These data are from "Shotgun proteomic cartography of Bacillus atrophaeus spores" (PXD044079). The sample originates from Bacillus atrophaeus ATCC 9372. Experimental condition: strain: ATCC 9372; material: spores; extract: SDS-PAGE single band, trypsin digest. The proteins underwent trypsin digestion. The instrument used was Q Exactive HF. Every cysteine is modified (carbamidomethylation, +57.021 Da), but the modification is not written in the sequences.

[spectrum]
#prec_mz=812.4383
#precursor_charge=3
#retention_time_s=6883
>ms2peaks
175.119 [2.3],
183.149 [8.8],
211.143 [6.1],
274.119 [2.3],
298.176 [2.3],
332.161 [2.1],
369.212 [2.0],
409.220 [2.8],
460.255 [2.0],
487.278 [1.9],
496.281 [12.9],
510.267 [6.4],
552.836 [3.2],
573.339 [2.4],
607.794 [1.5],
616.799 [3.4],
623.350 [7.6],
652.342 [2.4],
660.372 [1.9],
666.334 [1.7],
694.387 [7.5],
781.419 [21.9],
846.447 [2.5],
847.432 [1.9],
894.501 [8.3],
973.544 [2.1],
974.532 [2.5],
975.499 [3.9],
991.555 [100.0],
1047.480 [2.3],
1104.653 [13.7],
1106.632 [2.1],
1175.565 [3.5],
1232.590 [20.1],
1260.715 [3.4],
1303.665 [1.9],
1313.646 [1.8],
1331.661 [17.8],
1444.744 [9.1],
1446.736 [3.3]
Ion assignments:
175.119: y1 +R
409.220: y3 +AY
510.267: y4 +T
623.350: y5 +L
694.387: y6 +A
781.419: y7 +S
894.501: y8 +L
991.555: y9 +P
496.281: y9^2
460.255: b4
573.339: b5 +L
660.372: b6 +S
846.447: b7 +W
975.499: b8 +E
1175.565: b10 +EA
1232.590: b11 +G
616.799: b11^2
1331.661: b12 +V
666.334: b12^2
1444.744: b13 +L
973.544: y9-H2O
974.532: y9-NH3
487.278: y9-H2O^2
607.794: b11-H2O^2
1313.646: b12-H2O
1303.665: a12
183.149: LP-CO internal
211.143: LP internal
274.119: SW internal
298.176: PLS internal
332.161: PAY internal
369.212: PLSA internal
Top hit: KPAYLSWEEAGVLPLSALTAYR
Chance of being right: 99%
Formula: C114H175N27O32
Explained intensity: 89%
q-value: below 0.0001
Source protein: Oxidoreductase (BATR1942_07305, A0ABN3Z8R7)
Location: 126-147